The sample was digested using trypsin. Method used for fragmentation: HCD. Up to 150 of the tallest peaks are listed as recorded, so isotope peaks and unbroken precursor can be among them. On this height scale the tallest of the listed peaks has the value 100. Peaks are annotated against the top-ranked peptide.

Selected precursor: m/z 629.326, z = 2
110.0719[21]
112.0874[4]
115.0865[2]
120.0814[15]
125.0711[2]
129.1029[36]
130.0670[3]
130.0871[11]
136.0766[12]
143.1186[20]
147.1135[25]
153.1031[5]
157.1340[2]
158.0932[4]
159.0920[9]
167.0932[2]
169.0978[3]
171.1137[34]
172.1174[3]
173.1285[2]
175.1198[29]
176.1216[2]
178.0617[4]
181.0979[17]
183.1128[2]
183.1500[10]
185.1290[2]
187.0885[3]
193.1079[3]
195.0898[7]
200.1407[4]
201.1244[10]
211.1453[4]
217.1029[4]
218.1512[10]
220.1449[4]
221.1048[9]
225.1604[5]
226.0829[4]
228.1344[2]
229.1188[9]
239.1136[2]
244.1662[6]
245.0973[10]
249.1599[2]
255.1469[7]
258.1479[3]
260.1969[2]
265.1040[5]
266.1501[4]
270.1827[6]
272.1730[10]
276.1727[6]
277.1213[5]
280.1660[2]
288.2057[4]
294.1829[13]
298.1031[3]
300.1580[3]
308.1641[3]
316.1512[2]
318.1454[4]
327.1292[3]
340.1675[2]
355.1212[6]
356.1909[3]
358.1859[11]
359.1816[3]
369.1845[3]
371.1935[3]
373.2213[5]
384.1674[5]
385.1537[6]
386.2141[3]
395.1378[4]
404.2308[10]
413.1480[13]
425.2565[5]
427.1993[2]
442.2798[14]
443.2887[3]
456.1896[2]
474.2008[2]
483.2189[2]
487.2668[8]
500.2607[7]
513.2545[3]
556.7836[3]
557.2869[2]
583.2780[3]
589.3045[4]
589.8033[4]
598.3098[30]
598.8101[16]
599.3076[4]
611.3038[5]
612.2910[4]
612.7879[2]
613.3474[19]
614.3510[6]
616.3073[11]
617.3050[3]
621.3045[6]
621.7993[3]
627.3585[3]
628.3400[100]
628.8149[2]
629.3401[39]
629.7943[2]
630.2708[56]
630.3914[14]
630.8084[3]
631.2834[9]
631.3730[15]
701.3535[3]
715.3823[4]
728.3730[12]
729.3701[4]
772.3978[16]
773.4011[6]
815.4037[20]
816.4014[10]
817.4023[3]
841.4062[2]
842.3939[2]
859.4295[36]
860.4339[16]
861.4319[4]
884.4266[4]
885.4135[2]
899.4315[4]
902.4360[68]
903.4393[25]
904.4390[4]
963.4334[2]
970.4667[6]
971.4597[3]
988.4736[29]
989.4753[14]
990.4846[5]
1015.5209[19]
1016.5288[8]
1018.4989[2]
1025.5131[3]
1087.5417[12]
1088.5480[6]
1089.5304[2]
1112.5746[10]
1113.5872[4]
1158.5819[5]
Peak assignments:
175.12: y1+ +R
373.22: y3+ +PT
487.27: y4+ +N
616.31: y5+ +E
715.38: y6+ +V
772.40: y7+ +G
859.43: y8+ +S
988.47: y9+ +E
1087.54: y10+ +V
1158.58: y11+ +A
171.11: b2+ +VA
270.18: b3+ +V
158.09: y1-NH3+
356.19: y3-NH3+
970.47: y9-H2O+
153.10: b2-H2O+
143.12: a2+
300.16: internal-AVE
316.15: internal-VES
112.09: R-NH3 immonium
172.12: b2+ M+1
176.12: y1+ M+1
617.31: y5+ M+1
773.40: y7+ M+1
860.43: y8+ M+1
861.43: y8+ M+2
989.48: y9+ M+1
990.48: y9+ M+2
1088.55: y10+ M+1
Proposed sequence: VAVESGVENPTR [0.98]
Modified residues: none
Intensity explained: 22%
Further peaks fit a co-eluting peptide: M[Oxidation]PISSDLNNPR, charge 2, m/z 630.31; its peaks: b2+ 245.10, y2+ 272.17, y3+ 386.21, y4+ 500.26, y5+ 613.35, y6+ 728.37, y7+ 815.40, y8+ 902.44, y9+ 1015.52, y10+ 1112.57